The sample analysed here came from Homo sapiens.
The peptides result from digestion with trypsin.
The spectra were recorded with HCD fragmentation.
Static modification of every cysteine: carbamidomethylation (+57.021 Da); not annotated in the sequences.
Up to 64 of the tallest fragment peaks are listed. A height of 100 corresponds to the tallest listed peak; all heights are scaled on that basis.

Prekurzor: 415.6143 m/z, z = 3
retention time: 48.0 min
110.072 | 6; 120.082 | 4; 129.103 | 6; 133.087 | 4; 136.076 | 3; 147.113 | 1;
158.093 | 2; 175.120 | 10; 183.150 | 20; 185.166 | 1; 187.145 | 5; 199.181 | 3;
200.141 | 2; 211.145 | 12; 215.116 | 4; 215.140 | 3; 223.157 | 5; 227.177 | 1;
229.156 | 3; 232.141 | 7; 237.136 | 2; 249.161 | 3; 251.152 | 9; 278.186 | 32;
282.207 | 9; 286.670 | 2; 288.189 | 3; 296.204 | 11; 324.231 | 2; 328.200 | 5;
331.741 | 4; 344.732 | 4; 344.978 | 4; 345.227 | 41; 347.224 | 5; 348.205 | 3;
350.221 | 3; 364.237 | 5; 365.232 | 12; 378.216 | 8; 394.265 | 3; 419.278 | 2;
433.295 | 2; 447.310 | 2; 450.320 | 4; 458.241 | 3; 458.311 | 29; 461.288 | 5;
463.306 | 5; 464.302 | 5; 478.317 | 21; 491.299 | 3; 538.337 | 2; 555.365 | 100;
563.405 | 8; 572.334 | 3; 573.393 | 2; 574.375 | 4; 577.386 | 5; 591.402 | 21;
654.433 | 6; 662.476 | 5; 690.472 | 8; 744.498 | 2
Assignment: KVHILVPLIGR, 0.99
Mods: none | Formula: C59H105N17O12 | Error: +6.6 ppm | Bond coverage: 8 of 10 | Organism: Homo sapiens | Measured neutral mass: 1243.821 Da | Order not shown by the fragments: K1-H3
Peak labels: 175.120 -> y1; 232.141 -> y2; 345.227 -> y3; 458.311 -> y4; 555.365 -> y5; 278.186 -> y5²⁺; 654.433 -> y6; 365.232 -> b3; 478.317 -> b4; 591.402 -> b5; 296.204 -> b5²⁺; 690.472 -> b6; 394.265 -> b7²⁺; 158.093 -> y1-NH3; 215.116 -> y2-NH3; 328.200 -> y3-NH3; 538.337 -> y5-NH3; 211.145 -> b2-NH3; 347.224 -> b3-H2O; 348.205 -> b3-NH3; 461.288 -> b4-NH3; 573.393 -> b5-H2O; 574.375 -> b5-NH3; 450.320 -> a4; 563.405 -> a5; 662.476 -> a6; 199.181 -> internal-IL-CO; 223.157 -> internal-HI-CO; 227.177 -> internal-IL; 237.136 -> internal-VH; 251.152 -> internal-HI; 324.231 -> internal-PLI; 350.221 -> internal-VHI; 364.237 -> internal-HIL; 463.306 -> internal-VHIL; 110.072 -> imm H